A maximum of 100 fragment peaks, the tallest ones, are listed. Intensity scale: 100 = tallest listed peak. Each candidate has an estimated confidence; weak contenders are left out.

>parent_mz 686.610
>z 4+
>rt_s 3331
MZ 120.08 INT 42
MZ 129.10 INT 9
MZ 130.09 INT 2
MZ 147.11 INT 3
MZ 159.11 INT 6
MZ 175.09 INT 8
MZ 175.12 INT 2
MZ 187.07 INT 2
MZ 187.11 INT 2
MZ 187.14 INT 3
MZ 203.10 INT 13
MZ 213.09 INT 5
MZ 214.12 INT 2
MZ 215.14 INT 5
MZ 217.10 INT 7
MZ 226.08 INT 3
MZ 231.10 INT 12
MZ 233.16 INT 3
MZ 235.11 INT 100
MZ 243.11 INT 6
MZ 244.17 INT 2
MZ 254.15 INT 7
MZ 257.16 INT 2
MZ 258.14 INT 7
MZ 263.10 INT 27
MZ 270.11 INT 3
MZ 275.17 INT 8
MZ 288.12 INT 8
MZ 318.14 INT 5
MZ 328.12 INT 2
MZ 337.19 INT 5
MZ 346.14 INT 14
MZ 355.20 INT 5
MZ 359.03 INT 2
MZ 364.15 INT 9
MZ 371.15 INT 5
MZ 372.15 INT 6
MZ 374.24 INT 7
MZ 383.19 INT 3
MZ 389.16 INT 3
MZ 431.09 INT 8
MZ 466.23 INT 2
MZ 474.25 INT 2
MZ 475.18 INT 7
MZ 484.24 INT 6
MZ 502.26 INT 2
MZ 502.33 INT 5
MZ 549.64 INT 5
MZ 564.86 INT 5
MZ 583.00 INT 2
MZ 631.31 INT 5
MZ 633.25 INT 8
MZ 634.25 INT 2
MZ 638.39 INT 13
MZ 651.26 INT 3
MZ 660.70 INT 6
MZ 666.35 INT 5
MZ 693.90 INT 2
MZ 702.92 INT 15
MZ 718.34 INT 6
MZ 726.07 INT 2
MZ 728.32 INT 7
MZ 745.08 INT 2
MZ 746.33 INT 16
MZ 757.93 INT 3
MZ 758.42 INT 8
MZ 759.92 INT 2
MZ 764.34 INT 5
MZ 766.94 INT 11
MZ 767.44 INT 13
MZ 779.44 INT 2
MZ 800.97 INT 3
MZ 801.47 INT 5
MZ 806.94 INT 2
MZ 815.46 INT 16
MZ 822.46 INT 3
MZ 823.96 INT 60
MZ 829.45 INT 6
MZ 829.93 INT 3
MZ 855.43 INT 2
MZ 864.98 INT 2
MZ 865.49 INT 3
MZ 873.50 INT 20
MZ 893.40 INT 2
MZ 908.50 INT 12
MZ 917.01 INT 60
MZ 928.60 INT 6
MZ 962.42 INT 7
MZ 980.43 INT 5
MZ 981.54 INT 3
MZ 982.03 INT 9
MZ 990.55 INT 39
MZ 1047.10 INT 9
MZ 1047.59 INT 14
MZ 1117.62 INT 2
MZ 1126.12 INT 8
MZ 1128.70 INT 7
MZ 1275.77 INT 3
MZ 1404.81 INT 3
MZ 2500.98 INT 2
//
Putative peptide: DFTEGTLFSVNQEFSLIKNAKVQK
Confidence: 99%
PTMs: none
Chemical formula: C124H195N31O39
Theoretical neutral mass: 2742.4228 Da
Matched intensity: 81%
Taxon: Homo sapiens
Residues the ladder does not order: D1-F2, G5-T6, S15-L16, I17-A20
Ion assignments: a2 (235.11) | y14++ (823.96) | y16++ (917.01) | F immonium (120.08) | y17++ (990.55) | b2 (263.10) | y15++ (873.50) | y14-NH3++ (815.46) | b7-H2O (746.33) | y12++ (702.92) | b3-H2O (346.14) | y11++ (638.39) | y13++ isotope (767.44) | int(TE-CO) (203.10) | y16-NH3++ (908.50) | int(TE) (231.10) | y13++ (766.94) | b3 (364.15) | y17-NH3++ (982.03) | y18++ (1047.10) | y1-H2O (129.10) | y20++ (1126.12) | b6-H2O (633.25) | int(TEG) (288.12) | y13-NH3++ (758.42) | y2 (275.17) | y3 (374.24) | y2-NH3 (258.14) | y10 (1128.70) | b4-H2O (475.18) | y8 (928.60) | int(NQ) (243.11) | int(SV-CO) (159.11) | int(NQE) (372.15) | y17+++ (660.70) | b9-H2O (980.43) | int(TL) (215.14) | int(TE-H2O) (213.09) | y14+++ (549.64) | b7 (764.34) | y4 (502.33) | y10++ (564.86) | int(TEG-H2O) (270.11) | y1 (147.11) | y11 (1275.77) | int(TL-CO) (187.14) | y15-NH3++ isotope (865.49) | y12 (1404.81) | y17-H2O++ (981.54) | b6 (651.26) | y13-H2O++ (757.93) | int(TEGT) (389.16) | int(SV) (187.11) | y20-NH3++ (1117.62) | y2-H2O (257.16) | b8-H2O (893.40) | y12-H2O++ (693.90) | y15-NH3++ (864.98) | y1-NH3 (130.09) | int(VN) (214.12) | int(EG) (187.07)

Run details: Taxon: Homo sapiens. Digestion enzyme: trypsin. The data were collected using HCD fragmentation.